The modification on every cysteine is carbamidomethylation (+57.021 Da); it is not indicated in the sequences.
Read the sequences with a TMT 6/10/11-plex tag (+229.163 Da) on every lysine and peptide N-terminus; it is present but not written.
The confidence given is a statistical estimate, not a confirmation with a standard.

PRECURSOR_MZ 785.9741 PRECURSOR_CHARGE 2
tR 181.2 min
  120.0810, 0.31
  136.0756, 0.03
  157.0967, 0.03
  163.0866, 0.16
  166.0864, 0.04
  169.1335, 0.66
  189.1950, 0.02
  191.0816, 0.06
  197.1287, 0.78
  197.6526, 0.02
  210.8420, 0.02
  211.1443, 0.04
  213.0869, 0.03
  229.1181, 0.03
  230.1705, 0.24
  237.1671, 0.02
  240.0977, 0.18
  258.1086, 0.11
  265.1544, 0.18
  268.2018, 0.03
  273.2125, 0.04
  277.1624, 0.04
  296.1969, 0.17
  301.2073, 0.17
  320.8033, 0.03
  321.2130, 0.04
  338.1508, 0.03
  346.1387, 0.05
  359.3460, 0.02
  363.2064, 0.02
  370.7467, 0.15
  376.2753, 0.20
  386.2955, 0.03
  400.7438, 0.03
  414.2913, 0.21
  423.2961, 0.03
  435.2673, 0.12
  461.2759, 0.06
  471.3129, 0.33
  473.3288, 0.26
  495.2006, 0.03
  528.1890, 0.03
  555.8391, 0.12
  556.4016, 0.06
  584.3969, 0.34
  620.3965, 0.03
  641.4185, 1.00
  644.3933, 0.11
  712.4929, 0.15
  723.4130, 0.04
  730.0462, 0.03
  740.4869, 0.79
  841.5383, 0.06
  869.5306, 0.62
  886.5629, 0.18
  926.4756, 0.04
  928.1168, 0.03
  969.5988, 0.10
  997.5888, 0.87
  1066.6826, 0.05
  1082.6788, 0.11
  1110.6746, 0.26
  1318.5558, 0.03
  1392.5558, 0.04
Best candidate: ALGLGVEQLPVVF
How sure: firm, 99%
Mods: only the fixed ones | Molecular formula: C72[13C]4H124N15[15N]O19 | Calculated monoisotopic mass: 1569.9333 Da | Error: +0.2 ppm | Intensity explained: 78% | Cleavages seen: 11 of 12 | Protein: Fatty acid synthase (FASN, P49327) | Residues: 902-914 | Species: Homo sapiens | Order not shown by the fragments: P10-V11
Peak identities: 120.0810: immonium F, 157.0967: internal GV, 166.0864: y1, 169.1335: internal PV-CO, 197.1287: internal PV, 211.1443: internal LP, 229.1181: internal VE, 230.1705: tag ion, 240.0977: internal EQ-H2O, 258.1086: internal EQ, 265.1544: y2, 273.2125: a1, 296.1969: internal PVV, 301.2073: b1, 386.2955: a2, 414.2913: b2, 461.2759: y4, 471.3129: b3, 556.4016: a4, 584.3969: b4, 641.4185: b5, 712.4929: a6, 740.4869: b6, 841.5383: a7, 869.5306: b7, 969.5988: a8, 997.5888: b8, 1082.6788: a9, 1110.6746: b9

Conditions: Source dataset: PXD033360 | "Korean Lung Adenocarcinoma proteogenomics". Sample origin: Homo sapiens. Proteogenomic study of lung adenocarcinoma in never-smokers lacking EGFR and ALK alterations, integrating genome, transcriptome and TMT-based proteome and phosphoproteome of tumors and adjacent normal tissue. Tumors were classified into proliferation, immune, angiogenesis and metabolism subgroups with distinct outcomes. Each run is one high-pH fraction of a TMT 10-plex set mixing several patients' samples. The sample: material: lung tissue; clinical group: never-smoker lung adenocarcinoma without EGFR or ALK alteration; extract: tryptic peptides, high-pH reversed-phase fraction, global proteome; fraction: 15. Peptides were generated by digestion with trypsin. The instrument was Q Exactive, and the fragmentation method was HCD.